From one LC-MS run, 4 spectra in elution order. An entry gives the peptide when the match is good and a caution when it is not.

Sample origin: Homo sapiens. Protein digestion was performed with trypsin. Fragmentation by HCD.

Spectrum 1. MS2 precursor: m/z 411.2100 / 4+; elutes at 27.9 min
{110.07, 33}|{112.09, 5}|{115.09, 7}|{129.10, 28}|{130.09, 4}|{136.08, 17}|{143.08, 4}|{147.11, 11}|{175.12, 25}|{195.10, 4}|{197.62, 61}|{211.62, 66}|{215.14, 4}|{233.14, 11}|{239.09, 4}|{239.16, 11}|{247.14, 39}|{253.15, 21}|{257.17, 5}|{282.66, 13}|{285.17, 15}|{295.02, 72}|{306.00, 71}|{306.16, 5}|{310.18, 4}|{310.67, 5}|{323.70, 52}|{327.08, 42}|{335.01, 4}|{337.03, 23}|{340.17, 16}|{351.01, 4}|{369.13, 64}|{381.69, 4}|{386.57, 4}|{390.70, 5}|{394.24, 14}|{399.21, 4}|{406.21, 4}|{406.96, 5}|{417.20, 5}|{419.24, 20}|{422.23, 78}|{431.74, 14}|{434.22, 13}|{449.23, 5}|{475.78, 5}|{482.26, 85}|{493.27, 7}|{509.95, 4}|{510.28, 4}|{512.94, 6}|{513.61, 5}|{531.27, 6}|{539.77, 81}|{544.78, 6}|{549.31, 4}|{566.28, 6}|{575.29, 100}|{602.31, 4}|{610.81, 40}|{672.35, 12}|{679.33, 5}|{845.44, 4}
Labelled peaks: 575.29 y10 2+ | 482.26 y8 2+ | 539.77 y9 2+ | 422.23 b3 | 211.62 b3 2+ | 323.70 y5 2+ | 610.81 y11 2+ | 247.14 b4 2+ | 110.07 imm(H) | 175.12 y1 | 419.24 y3 | 340.17 b6 2+ | 285.17 b2 | 431.74 y7 2+ | 394.24 a3 | 282.66 b5 2+ | 115.09 internal AA-CO | 493.27 b4 | 566.28 y10-H2O 2+ | 679.33 b6 | 390.70 b7 2+ | 257.17 a2 | 112.09 imm(R-NH3) | 406.96 parent-NH3 4+ | 381.69 b7-H2O 2+ | 845.44 y7-NH3 | 143.08 internal AA
Candidate: RQHAADTSEARPFR (confidence 99%)
PTMs: none

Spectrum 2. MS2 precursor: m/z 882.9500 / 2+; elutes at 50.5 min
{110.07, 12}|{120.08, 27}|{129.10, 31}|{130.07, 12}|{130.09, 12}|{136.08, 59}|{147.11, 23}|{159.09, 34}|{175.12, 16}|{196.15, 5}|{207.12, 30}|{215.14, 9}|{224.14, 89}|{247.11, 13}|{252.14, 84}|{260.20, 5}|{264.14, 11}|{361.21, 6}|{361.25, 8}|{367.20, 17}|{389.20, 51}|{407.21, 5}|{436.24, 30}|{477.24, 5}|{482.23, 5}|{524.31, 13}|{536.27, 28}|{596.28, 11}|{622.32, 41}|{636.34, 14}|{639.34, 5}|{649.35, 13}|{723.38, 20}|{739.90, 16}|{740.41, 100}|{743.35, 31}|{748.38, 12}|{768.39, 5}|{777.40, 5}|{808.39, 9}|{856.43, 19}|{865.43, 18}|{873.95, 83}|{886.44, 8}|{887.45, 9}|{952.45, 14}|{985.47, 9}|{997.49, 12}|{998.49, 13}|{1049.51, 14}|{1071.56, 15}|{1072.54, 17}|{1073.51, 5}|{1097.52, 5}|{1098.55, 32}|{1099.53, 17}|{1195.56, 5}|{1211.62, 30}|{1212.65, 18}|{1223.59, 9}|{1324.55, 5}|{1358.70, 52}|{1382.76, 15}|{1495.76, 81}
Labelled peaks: 252.14 b2-H2O | 873.95 parent-H2O 2+ | 1495.76 y12 | 136.08 imm(Y) | 1358.70 y11 | 389.20 b3-H2O | 622.32 y5-NH3 | 1098.55 y9 | 129.10 y1-H2O | 1211.62 y10 | 536.27 b4-H2O | 120.08 imm(F) | 147.11 y1 | 649.35 b5-H2O | 524.31 y4 | 998.49 y8 iso1 | 997.49 y8 | 110.07 imm(H) | 748.38 y12 2+ | 130.09 y1-NH3 | 1223.59 b10-H2O | 215.14 internal LT | 361.25 y3 | 768.39 y6 | 260.20 y2 | 639.34 y5 | 407.21 b3
Candidate: (+42.01)-NLHFLTTQEDYTLK (confidence 99%)
PTMs: acetylation on the N-terminus

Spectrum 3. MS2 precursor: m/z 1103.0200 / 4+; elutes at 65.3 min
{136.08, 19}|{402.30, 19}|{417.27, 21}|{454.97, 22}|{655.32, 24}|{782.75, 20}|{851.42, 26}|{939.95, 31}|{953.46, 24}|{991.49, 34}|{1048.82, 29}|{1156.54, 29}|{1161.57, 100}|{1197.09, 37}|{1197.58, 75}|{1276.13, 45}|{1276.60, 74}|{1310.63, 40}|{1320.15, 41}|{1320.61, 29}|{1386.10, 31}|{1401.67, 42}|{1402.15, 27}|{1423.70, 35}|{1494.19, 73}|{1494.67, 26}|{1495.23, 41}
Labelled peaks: 1197.58 y9 | 1494.19 y27 2+ | 1423.70 y11 | 939.95 y15 2+ | 136.08 imm(Y)
Candidate: VGDEKNFYELNIGEYSGTAGDSLAGNFHPEVQWWASHQR (confidence 60%)

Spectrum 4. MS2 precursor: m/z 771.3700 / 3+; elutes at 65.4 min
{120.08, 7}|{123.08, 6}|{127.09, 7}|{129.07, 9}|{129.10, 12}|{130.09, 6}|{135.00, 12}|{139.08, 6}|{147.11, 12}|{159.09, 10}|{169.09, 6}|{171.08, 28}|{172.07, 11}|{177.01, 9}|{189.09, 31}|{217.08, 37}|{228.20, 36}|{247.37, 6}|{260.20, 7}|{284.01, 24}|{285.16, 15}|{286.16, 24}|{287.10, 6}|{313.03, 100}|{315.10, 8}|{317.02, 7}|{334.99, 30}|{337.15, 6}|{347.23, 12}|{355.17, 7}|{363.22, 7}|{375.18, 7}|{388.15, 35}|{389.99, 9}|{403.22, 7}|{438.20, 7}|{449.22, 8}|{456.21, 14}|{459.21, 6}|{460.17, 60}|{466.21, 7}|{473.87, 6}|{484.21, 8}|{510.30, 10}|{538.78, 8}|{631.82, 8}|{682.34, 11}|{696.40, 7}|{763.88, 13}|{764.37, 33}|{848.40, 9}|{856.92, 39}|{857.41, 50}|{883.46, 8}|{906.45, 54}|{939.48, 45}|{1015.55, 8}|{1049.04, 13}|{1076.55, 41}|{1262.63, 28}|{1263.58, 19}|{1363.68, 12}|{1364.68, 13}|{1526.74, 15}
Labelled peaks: 906.45 y13 2+ | 939.48 y7 | 1076.55 y8 | 856.92 y12 2+ | 217.08 b2 | 388.15 b4 | 189.09 a2 | 1262.63 y9 | 285.16 internal NGI | 1526.74 y11 | 1364.68 y10 iso1 | 763.88 y11 2+ | 1363.68 y10 | 147.11 y1 | 129.10 y1-H2O | 347.23 y3 | 682.34 y10 2+ | 159.09 imm(W) | 510.30 y4 | 848.40 y12-NH3 2+ | 631.82 y9 2+ | 538.78 y8 2+ | 484.21 b5-NH3 | 449.22 internal VWY | 260.20 y2 | 287.10 internal DNG | 130.09 y1-NH3
Candidate: TDNGIVWYTWHGWWYSLK (confidence 99%)
PTMs: none